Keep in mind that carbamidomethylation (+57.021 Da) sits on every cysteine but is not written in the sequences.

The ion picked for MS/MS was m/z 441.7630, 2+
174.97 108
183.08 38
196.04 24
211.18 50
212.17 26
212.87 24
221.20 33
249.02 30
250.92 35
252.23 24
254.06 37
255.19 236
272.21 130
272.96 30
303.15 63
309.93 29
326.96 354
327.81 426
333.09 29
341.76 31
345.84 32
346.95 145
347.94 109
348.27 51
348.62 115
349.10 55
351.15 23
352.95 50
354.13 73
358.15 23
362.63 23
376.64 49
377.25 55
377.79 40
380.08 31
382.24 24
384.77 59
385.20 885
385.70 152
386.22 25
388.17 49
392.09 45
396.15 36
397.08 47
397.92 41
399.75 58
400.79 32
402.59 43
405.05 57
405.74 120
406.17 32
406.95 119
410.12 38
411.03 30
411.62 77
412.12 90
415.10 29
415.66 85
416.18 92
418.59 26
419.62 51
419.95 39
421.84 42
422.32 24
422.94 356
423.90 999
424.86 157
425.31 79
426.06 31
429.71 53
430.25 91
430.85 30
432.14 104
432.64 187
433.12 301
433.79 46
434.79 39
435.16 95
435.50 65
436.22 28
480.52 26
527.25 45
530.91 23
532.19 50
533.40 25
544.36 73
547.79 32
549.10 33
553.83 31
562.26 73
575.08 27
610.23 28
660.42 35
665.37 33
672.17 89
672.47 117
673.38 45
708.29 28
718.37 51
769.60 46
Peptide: LPQQIQR
Confidence: fairly confident, 95%
Alternative assignments: -
Elemental formula: C38H67N13O11; Precursor mass error: +3.6 ppm; Matched intensity: 20%; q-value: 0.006
Matched peaks:
* 174.97 = y1
* 183.08 = a2
* 303.15 = y2
* 385.20 = y6^2
* 416.18 = y3
* 433.12 = prec-H2O^2
* 562.26 = b5-H2O
* 672.47 = y5
* 673.38 = y5 iso1
* 708.29 = b6

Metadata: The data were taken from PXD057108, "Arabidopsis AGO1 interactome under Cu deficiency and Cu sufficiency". The sample analysed here came from Arabidopsis thaliana. Enzyme: trypsin. Measured on Orbitrap Fusion (CID). The fragment scans are low resolution (about ±0.5 m/z).